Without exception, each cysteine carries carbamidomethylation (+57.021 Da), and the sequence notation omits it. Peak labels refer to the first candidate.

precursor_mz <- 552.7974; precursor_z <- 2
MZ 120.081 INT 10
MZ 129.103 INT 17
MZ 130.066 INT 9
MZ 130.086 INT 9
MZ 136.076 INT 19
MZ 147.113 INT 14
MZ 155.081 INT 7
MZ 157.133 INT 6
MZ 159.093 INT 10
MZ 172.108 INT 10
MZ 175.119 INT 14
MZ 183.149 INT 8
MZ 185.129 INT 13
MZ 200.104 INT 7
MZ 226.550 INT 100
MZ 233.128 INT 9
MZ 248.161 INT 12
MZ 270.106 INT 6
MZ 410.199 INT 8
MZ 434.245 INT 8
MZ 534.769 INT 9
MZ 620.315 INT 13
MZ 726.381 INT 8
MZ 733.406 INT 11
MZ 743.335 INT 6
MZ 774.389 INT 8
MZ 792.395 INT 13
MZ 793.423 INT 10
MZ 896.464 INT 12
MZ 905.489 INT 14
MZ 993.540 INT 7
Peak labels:
y1-H2O: 129.103
y1-NH3: 130.086
y1: 147.113
immonium W: 159.093
a2: 172.108
b2: 200.104
y2: 248.161
b5-NH3: 410.199
y3: 434.245
y7-H2O: 774.389
y7: 792.395
y8: 905.489
Match: QALGGMLWTK
Confidence: 0.99
Mods: none
Monoisotopic mass: 1103.5798 Da
Mass error: +0.4 ppm
Matched intensity: 32%
Backbone bonds with an ion: 5 of 9
Observed mass: 1103.580 Da
Order not shown by the fragments: Q1-A2, G4-L7

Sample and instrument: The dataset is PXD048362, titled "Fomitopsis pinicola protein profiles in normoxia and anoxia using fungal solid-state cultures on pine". The biological material was derived from Fomitopsis pinicola. Protease: trypsin. Mass spectrometer used: Orbitrap Exploris 480.